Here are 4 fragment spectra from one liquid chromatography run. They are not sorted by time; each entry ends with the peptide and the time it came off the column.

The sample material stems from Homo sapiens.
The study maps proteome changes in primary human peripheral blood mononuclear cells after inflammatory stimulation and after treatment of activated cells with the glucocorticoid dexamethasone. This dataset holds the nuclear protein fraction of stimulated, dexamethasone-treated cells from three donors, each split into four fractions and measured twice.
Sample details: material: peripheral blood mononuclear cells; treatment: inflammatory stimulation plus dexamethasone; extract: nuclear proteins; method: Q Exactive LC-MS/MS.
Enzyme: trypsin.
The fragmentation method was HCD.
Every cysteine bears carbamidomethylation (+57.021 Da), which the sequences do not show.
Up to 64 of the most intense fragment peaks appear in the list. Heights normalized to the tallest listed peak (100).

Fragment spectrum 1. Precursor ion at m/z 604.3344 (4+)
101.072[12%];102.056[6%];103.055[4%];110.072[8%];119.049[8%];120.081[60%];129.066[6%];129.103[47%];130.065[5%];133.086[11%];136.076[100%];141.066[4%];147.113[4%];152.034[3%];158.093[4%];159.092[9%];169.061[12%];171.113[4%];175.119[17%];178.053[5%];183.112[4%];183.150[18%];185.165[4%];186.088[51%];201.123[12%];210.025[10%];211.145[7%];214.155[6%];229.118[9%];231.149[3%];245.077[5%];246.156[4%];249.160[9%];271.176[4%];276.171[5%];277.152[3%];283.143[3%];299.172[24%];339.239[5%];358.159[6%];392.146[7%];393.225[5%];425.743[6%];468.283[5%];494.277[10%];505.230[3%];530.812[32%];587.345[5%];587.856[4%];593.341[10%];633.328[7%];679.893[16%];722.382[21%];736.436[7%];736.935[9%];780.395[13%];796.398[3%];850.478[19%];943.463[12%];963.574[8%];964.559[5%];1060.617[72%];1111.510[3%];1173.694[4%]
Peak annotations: 175.119 is y1, 246.156 is y2, 393.225 is y3, 494.277 is y4, 593.341 is y5, 722.382 is y6, 850.478 is y7, 425.743 is y7²⁺, 963.574 is y8, 1060.617 is y9, 530.812 is y9²⁺, 1173.694 is y10, 679.893 is y12²⁺, 736.436 is y13²⁺, 276.171 is b2, 633.328 is b5, 780.395 is b6, 943.463 is b7, 158.093 is y1-NH3, 171.113 is IG internal, 183.112 is VT-H2O internal, 183.150 is IP-CO internal, 186.088 is GQ internal, 201.123 is VT internal, 211.145 is IP internal, 229.118 is LD internal, 245.077 is DE internal, 299.172 is IGQ internal, 339.239 is PLK internal, 358.159 is LDE internal, 392.146 is DEF internal, 468.283 is PLKE internal, 505.230 is LDEF internal, 101.072 is Imm-Q, 102.056 is Imm-E, 120.081 is Imm-F, 136.076 is Imm-Y, 736.935 is y13²⁺+i
Top hit: FKLDEFYIGQIPLKEVTFAR
How sure: 99%
Elution time: 201.8 minutes

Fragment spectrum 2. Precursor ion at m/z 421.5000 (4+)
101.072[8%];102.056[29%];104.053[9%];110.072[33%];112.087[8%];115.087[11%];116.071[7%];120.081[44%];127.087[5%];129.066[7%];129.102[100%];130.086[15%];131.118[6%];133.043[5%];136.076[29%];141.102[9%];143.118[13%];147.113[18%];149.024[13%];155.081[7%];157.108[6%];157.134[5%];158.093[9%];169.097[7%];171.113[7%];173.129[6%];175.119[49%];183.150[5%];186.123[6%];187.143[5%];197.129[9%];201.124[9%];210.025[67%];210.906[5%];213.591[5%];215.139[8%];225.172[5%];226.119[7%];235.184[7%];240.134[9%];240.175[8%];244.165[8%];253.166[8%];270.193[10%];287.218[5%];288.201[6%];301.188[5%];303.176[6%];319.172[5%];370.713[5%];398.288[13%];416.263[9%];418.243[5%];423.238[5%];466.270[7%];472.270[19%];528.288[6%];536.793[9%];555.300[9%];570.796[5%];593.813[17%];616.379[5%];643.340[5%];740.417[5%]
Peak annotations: 175.119 is y1, 303.176 is y2, 416.263 is y3, 472.270 is y7²⁺, 536.793 is y8²⁺, 593.813 is y9²⁺, 270.193 is b2, 398.288 is b3, 157.108 is y1-H2O, 158.093 is y1-NH3, 253.166 is b2-NH3, 127.087 is b2-NH3²⁺, 240.175 is b4-H2O²⁺, 101.072 is Imm-Q, 102.056 is Imm-E, 112.087 is Imm-R-NH3
Top hit: RLKVNELREELQR
How sure: 90%
Elution time: 24.0 minutes

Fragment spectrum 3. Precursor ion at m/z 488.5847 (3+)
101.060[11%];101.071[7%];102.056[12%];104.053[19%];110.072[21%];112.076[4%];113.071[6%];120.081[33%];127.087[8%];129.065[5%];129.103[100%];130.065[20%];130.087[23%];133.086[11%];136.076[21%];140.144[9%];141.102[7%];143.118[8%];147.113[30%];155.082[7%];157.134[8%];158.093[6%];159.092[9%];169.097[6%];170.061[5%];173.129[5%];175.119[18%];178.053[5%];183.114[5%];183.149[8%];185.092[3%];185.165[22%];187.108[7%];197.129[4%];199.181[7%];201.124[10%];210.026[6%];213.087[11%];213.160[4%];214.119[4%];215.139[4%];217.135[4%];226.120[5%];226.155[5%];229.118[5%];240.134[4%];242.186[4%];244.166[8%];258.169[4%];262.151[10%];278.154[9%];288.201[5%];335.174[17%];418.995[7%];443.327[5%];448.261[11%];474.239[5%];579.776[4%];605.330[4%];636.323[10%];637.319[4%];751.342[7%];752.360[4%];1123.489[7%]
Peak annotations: 147.113 is y1, 278.154 is y2, 335.174 is y3, 448.261 is y4, 636.323 is y6, 751.342 is y7, 1123.489 is y10, 213.160 is b2, 129.103 is y1-H2O, 130.087 is y1-NH3, 185.165 is a2, 102.056 is Imm-E, 104.053 is Imm-M, 159.092 is Imm-W
Top hit: VIKGWEDGMLGMK
How sure: 99%
Elution time: 100.3 minutes

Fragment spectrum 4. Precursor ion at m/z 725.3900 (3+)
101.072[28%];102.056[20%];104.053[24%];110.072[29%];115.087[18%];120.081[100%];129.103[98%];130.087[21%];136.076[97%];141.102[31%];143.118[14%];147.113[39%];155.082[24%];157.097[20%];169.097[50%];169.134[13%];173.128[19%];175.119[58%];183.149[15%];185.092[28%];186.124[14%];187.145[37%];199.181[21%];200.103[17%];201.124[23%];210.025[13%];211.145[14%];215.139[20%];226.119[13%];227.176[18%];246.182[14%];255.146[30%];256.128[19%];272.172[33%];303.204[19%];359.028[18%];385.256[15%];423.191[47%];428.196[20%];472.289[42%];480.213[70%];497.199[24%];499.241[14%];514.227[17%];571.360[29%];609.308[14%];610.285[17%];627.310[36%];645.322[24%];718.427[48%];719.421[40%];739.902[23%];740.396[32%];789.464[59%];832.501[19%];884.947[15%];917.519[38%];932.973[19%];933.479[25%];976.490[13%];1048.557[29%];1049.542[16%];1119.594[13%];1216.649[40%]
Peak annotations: 175.119 is y1, 272.172 is y2, 385.256 is y3, 472.289 is y4, 571.360 is y5, 718.427 is y6, 789.464 is y7, 917.519 is y8, 1048.557 is y9, 1119.594 is y10, 1216.649 is y11, 200.103 is b2, 645.322 is b7, 255.146 is y2-NH3, 514.227 is b6-H2O, 627.310 is b7-H2O, 740.396 is b8-H2O, 101.072 is a1, 256.128 is SPA internal, 428.196 is PAMQ internal, 104.053 is Imm-M, 120.081 is Imm-F
Top hit: QASSGTIILSPAMQAFVSLPR
How sure: 99%
Elution time: 219.7 minutes